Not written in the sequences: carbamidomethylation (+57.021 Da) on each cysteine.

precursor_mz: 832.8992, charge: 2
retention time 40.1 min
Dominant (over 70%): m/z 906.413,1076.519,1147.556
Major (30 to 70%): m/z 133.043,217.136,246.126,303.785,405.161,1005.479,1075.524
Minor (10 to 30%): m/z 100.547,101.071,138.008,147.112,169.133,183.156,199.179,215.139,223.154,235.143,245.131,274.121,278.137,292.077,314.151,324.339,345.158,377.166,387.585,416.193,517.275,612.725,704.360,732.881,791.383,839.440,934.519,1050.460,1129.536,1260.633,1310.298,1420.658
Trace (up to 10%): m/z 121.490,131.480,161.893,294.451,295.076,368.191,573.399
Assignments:
m/z 147.11: y1 +K
m/z 704.36: y6
m/z 791.38: y7 +S
m/z 906.41: y8 +D
m/z 1005.48: y9 +V
m/z 1076.52: y10 +A
m/z 1147.56: y11 +A
m/z 1260.63: y12 +I
m/z 1420.66: y13 +C
m/z 245.13: b2 +LM
m/z 405.16: b3 +C
m/z 1129.54: y11-H2O
m/z 217.14: a2
m/z 377.17: a3
m/z 246.13: internal CI-CO
m/z 274.12: internal CI
m/z 292.08: internal MC
m/z 345.16: internal CIA
m/z 416.19: internal CIAA
m/z 101.07: imm(Q)
m/z 133.04: imm(C(cam))
Interpretation: LMCIAAVDSNSQEVK (confidence 99%)
Formula: C68H117N19O25S2
Calculated monoisotopic mass: 1663.7909 Da
Backbone bonds with an ion: 9 of 14
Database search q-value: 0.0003
From protein: Protocadherin-like protein (LOC116305383, A0A6P8IZC5)
Observed mass: 1663.784 Da
Peptide ends: one end was not made by the enzyme
Order not shown by the fragments: L1-M2, N10-V14

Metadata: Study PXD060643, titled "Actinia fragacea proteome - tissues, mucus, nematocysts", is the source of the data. Species: Actinia fragacea. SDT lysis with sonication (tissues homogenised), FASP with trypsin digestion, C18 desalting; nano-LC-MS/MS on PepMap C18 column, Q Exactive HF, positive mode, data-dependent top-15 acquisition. Enzyme: trypsin. Mass spectrometer: Q Exactive HF. Fragmentation method: HCD.